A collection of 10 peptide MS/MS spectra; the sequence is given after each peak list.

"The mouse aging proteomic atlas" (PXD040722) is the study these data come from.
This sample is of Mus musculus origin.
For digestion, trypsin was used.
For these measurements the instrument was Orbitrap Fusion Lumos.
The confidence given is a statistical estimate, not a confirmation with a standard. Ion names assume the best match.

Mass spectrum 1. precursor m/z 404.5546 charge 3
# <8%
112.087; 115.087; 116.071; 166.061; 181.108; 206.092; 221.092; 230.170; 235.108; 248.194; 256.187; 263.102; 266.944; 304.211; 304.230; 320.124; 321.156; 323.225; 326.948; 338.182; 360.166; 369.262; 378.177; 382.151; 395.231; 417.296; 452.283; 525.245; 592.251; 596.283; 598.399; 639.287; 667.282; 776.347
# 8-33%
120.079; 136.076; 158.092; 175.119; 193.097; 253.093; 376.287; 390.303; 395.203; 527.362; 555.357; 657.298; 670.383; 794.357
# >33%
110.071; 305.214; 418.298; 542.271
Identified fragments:
y1 +R: 175.119
y2 +Y: 338.182
y3 +G: 395.203
y4 +F: 542.271
y5 +D: 657.298
y6 +H: 794.357
b1 +[+304.2071]-L: 418.298
b2 +H: 555.357
b3 +D: 670.383
y1-NH3: 158.092
y2-NH3: 321.156
y3-NH3: 378.177
y4-NH3: 525.245
y5-H2O: 639.287
y6-H2O: 776.347
a1: 390.303
a2: 527.362
internal GY-CO: 193.097
internal GY: 221.092
internal DF-CO: 235.108
internal HD: 253.093
internal DF: 263.102
internal DFG: 320.124
imm H: 110.071
imm R-NH3: 112.087
imm F: 120.079
imm Y: 136.076
whole tag: 305.214
Candidate peptides:
- [+304.2071]-LHDFGYR [very strong, 99%]
Protein match: Nicotinamide phosphoribosyltransferase (Nampt, Q99KQ4); Measured neutral mass: 1210.642 Da

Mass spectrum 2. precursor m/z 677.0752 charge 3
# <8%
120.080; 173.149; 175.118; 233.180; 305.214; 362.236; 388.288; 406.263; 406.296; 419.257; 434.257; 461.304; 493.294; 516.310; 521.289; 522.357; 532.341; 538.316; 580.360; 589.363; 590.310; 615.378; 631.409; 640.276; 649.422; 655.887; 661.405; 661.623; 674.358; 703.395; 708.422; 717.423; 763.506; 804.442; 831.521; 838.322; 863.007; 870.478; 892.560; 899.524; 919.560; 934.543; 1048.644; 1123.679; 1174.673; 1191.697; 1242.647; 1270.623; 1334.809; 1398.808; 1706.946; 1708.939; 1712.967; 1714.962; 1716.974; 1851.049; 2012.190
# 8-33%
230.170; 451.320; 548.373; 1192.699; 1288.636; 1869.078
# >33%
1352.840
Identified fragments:
y1 +K[+304.2071]: 451.320
y2 +E: 580.360
y3 +Q: 708.422
y6 +K[+304.2071]EE: 1398.808
b1 +[+304.2071]-N: 419.257
b2 +L: 532.341
b3 +V: 631.409
b6++ +K[+304.2071]EE: 661.405
whole tag: 305.214
Candidate peptides:
- [+304.2071]-NLVK[+304.2071]EEQEK[+304.2071] [strong, 90%]
Protein match: ADP-ribosylation factor-binding protein GGA2 (Gga2, Q6P5E6); Measured neutral mass: 2028.204 Da

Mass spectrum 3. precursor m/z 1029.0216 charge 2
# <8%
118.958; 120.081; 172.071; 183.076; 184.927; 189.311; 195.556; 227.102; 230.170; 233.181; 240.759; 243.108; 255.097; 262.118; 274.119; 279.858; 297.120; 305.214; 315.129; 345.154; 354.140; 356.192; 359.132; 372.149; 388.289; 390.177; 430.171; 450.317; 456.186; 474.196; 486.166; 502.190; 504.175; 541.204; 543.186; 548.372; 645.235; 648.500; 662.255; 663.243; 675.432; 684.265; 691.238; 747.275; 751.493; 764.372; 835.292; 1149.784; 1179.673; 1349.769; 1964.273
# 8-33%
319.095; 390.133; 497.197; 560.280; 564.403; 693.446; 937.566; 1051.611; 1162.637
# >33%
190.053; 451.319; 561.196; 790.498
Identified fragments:
y1 +K[+304.2071]: 451.319
y2 +L: 564.403
y3 +E: 693.446
y4 +P: 790.498
y5 +F: 937.566
y6 +N: 1051.611
y7 +Q: 1179.673
y9 +GL: 1349.769
b1 +[+42.0106]-M[+15.9949]: 190.053
b2 +E: 319.095
b3 +A: 390.133
b4 +N: 504.175
b5 +G: 561.196
y3-H2O: 675.432
y7-NH3: 1162.637
b2-CH4SO: 255.097
b4-H2O: 486.166
b5-CH4SO: 497.197
b5-H2O: 543.186
b6-NH3: 691.238
b7-H2O: 747.275
internal NG: 172.071
internal PE: 227.102
internal QN: 243.108
internal NF: 262.118
internal EAN-H2O: 297.120
internal EAN: 315.129
internal LQN: 356.192
internal EANG: 372.149
internal QNF: 390.177
imm F: 120.081
whole tag: 305.214
Candidate peptides:
- [+42.0106]-M[+15.9949]EANGFGLQNFPELK[+304.2071] [very strong, 99%]
Protein match: Uroporphyrinogen decarboxylase (Urod, P70697); Measured neutral mass: 2056.029 Da

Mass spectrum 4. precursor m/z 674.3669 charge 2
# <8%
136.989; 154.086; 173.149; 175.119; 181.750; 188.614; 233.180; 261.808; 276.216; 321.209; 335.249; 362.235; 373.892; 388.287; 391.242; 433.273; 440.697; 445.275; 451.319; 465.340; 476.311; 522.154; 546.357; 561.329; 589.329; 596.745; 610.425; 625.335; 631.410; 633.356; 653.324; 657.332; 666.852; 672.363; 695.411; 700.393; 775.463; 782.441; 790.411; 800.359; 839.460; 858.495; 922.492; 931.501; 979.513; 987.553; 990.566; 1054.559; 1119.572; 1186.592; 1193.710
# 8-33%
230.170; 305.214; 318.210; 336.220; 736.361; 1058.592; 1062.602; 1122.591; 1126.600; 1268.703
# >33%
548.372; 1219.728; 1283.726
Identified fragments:
y1 +K[+304.2071]: 451.319
y2 +P: 548.372
y3 +M[+15.9949]: 695.411
y4 +S: 782.441
y5 +G: 839.460
b1 +[+304.2071]-G: 362.235
b4 +M[+15.9949]GS: 653.324
b5 +M[+15.9949]: 800.359
y3-CH4SO: 631.410
y5-CH4SO: 775.463
y6-CH4SO: 922.492
b2-CH4SO: 445.275
b4-CH4SO: 589.329
b5-CH4SO: 736.361
whole tag: 305.214
Candidate peptides:
- [+304.2071]-GM[+15.9949]GSM[+15.9949]PK[+304.2071] [strong, 90%]
Protein match: Coronin-1B (Coro1b, Q9WUM3); Measured neutral mass: 1346.719 Da

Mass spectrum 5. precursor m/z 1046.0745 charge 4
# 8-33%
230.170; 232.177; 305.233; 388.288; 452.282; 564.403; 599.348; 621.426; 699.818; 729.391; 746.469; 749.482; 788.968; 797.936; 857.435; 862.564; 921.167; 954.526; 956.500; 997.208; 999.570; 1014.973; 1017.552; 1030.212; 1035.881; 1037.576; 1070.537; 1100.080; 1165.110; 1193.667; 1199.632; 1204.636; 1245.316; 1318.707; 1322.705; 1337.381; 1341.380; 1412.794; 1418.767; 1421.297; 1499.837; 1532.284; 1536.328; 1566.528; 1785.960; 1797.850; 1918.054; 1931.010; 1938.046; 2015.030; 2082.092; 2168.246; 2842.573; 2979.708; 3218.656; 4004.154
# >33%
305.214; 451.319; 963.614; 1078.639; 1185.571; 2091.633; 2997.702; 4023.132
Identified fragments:
y1 +K[+304.2071]: 451.319
y2 +L: 564.403
y3 +G: 621.426
y4 +Q: 749.482
y5 +L: 862.564
y6 +T: 963.614
y7 +D: 1078.639
y8 +D: 1193.667
y9 +E: 1322.705
y19+++: 999.570
b1 +[+304.2071]-F: 452.282
b2 +F: 599.348
b4 +EE: 857.435
b5 +V: 956.500
b6 +N: 1070.537
b7 +D: 1185.571
b10 +PAK[+304.2071]: 1785.960
b12 +ND: 2015.030
b14++ +AL: 1100.080
b20: 3218.656
internal ALEK[+304.2071]: 746.469
whole tag: 305.214
Candidate peptides:
- [+304.2071]-FFEEVNDPAK[+304.2071]NDALEK[+304.2071]VEDDTLQGLK[+304.2071] [very strong, 99%]
Protein match: Very long-chain specific acyl-CoA dehydrogenase, mitochondrial (Acadvl, P50544); Measured neutral mass: 4180.269 Da

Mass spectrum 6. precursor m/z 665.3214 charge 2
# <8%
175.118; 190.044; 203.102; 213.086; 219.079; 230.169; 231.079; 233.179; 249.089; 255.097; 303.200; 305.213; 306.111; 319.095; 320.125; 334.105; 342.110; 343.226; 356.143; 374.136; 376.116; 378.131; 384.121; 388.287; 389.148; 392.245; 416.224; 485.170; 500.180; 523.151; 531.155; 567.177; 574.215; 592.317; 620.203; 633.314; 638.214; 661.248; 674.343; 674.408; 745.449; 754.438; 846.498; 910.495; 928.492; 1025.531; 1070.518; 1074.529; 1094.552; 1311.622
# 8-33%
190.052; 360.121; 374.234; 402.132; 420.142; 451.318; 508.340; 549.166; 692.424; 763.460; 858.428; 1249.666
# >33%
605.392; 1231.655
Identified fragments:
y1 +K[+304.2071]: 451.318
y2 +G: 508.340
y3 +P: 605.392
y4 +S: 692.424
y5 +A: 763.460
y6 +M[+15.9949]: 910.495
b1 +[+42.0106]-M[+15.9949]: 190.052
b2 +E: 319.095
b3 +T: 420.142
b4 +M[+15.9949]: 567.177
b5 +A: 638.214
y4-H2O: 674.408
y5-H2O: 745.449
y6-CH4SO: 846.498
b2-CH4SO: 255.097
b3-CH4SO: 356.143
b3-H2O: 402.132
b4-H2O: 549.166
b5-CH4SO: 574.215
b5-H2O: 620.203
b6-CH4SO: 661.248
internal M[+15.9949]A: 219.079
internal TM[+15.9949]-H2O: 231.079
internal TM[+15.9949]: 249.089
internal M[+15.9949]AS: 306.111
internal TM[+15.9949]A: 320.125
internal ETM[+15.9949]-H2O: 360.121
internal ETM[+15.9949]: 378.131
whole tag: 305.213
Candidate peptides:
- [+42.0106]-M[+15.9949]ETM[+15.9949]ASPGK[+304.2071] [very strong, 99%]
Protein match: Importin subunit alpha-7 (Kpna6, O35345); Measured neutral mass: 1328.628 Da

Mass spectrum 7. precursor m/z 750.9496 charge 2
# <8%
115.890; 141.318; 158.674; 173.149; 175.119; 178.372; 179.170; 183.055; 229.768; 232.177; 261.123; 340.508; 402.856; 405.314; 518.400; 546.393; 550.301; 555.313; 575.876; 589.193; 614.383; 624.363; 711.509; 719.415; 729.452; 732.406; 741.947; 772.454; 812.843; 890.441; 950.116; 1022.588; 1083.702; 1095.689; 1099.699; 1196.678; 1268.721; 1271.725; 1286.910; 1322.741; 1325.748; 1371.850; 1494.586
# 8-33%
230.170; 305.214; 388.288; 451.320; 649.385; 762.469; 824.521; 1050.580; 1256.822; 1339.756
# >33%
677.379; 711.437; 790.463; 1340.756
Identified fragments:
y1 +K[+304.2071]: 451.320
y2 +Y: 614.383
y3 +P: 711.437
y4 +L: 824.521
y5 +K[+304.2071]: 1256.822
y6 +D: 1371.850
b3 +[+42.0106]-SDK[+304.2071]: 677.379
b4 +L: 790.463
b6 +PY: 1050.580
b4-H2O: 772.454
a3: 649.385
a4: 762.469
a6: 1022.588
precursor-H2O++: 741.947
internal PY: 261.123
internal K[+304.2071]L-CO: 518.400
internal K[+304.2071]L: 546.393
whole tag: 305.214
Candidate peptides:
- [+42.0106]-SDK[+304.2071]LPYK[+304.2071] [very strong, 99%]
Measured neutral mass: 1499.885 Da

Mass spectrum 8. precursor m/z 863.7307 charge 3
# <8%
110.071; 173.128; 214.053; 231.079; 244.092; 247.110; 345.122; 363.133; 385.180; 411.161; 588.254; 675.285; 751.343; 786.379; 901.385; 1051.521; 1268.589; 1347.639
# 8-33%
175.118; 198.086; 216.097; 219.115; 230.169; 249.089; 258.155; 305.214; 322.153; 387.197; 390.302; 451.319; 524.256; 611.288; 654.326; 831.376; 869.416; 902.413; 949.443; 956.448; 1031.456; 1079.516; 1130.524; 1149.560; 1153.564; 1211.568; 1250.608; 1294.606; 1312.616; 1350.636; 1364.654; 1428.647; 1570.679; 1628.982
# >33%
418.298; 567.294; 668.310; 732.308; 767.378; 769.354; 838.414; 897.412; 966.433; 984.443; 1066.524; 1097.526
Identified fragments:
y1 +R: 175.118
y2 +M[+15.9949]: 322.153
y4 +HE: 588.254
y5 +S: 675.285
y6 +G: 732.308
y7 +V: 831.376
y8 +A: 902.413
y9 +E: 1031.456
y10 +V: 1130.524
b1 +[+304.2071]-L: 418.298
b2 +C[+45.9877]: 567.294
b3 +S: 654.326
b4 +D: 769.354
b5 +Q: 897.412
b6 +S: 984.443
b7 +L: 1097.526
b8 +N: 1211.568
b9 +T: 1312.616
y2-CH4SO: 258.155
y3-CH4SO: 387.197
y4-CH4SO: 524.256
y5-CH4SO: 611.288
y6-CH4SO: 668.310
y7-CH4SO: 767.378
y8-CH4SO: 838.414
y10-CH4SO: 1066.524
y13-CH4SO: 1428.647
b4-H2O: 751.343
b6-H2O: 966.433
b7-H2O: 1079.516
b9-H2O: 1294.606
a1: 390.302
a5: 869.416
a6: 956.448
internal QS-H2O: 198.086
internal QS: 216.097
internal M[+15.9949]V-CO: 219.115
internal TM[+15.9949]-H2O: 231.079
internal DQ: 244.092
internal M[+15.9949]V: 247.110
internal TM[+15.9949]: 249.089
internal NTM[+15.9949]-H2O: 345.122
internal NTM[+15.9949]: 363.133
internal GSHE: 411.161
imm H: 110.071
whole tag: 305.214
Candidate peptides:
- [+304.2071]-LC[+45.9877]SDQSLNTM[+15.9949]VEAVGSHEM[+15.9949]R [strong, 90%]
Protein match: Perilipin-4 (Plin4, O88492); Measured neutral mass: 2588.170 Da

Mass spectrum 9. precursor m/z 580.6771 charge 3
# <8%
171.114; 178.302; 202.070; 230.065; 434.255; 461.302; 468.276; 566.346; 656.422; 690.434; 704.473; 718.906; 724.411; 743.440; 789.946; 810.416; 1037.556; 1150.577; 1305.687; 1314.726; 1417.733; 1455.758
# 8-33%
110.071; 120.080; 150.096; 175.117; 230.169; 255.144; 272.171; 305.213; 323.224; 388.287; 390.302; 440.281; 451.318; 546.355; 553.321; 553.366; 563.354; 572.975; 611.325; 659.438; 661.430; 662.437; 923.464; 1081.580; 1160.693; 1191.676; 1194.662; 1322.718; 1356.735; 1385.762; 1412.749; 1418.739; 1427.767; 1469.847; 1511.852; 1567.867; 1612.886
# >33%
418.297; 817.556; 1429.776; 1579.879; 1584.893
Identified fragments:
y1 +R: 175.117
y2 +P: 272.171
y3 +K[+304.2071]: 704.473
y4 +I: 817.556
y6 +C[+45.9877]D: 1081.580
y7 +I: 1194.662
y8 +Q: 1322.718
b1 +[+304.2071]-L: 418.297
b2 +Q: 546.355
b3 +I: 659.438
b5 +C[+45.9877]D: 923.464
y2-NH3: 255.144
y8-NH3: 1305.687
a1: 390.302
internal C[+45.9877]DIK[+304.2071]: 810.416
whole tag: 305.213
Candidate peptides:
- [+304.2071]-LQIC[+45.9877]DIK[+304.2071]PR [strong, 90%]
Protein match: Titin (Ttn, A2ASS6); Measured neutral mass: 1739.009 Da

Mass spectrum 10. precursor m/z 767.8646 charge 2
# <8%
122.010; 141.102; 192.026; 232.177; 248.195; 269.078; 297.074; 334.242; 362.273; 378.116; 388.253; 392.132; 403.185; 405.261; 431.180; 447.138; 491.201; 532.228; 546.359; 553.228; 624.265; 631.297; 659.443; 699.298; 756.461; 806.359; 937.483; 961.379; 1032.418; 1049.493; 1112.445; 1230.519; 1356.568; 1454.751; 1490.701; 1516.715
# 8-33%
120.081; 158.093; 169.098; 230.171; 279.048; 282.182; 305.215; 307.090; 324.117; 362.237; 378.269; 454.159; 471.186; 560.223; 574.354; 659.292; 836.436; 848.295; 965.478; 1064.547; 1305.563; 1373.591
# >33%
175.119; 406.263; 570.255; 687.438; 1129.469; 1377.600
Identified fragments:
y1 +R: 175.119
y2 +C[+45.9877]: 324.117
y3 +F: 471.186
y4 +V: 570.255
y5 +E: 699.298
y6 +C[+45.9877]: 848.295
y7 +L: 961.379
y8 +A: 1032.418
y9 +P: 1129.469
b1 +[+304.2071]-T: 406.263
b3 +PA: 574.354
b4 +L: 687.438
b5 +C[+45.9877]: 836.436
b6 +E: 965.478
b7 +V: 1064.547
y1-NH3: 158.093
y2-NH3: 307.090
y3-NH3: 454.159
y4-NH3: 553.228
y9-NH3: 1112.445
a1: 378.269
a3: 546.359
a4: 659.443
a6: 937.483
internal PA-CO: 141.102
internal PA: 169.098
internal FC[+45.9877]-CO: 269.078
internal C[+45.9877]E: 279.048
internal PAL: 282.182
internal FC[+45.9877]: 297.074
internal C[+45.9877]EV: 378.116
internal LC[+45.9877]E: 392.132
internal PALC[+45.9877]: 431.180
internal LC[+45.9877]EV: 491.201
internal PALC[+45.9877]E: 560.223
internal PALC[+45.9877]EV: 659.292
imm F: 120.081
whole tag: 305.215
Candidate peptides:
- [+304.2071]-TPALC[+45.9877]EVFC[+45.9877]R [strong, 90%]
Protein match: Glutathione hydrolase 1 proenzyme (Ggt1, Q60928); Measured neutral mass: 1533.715 Da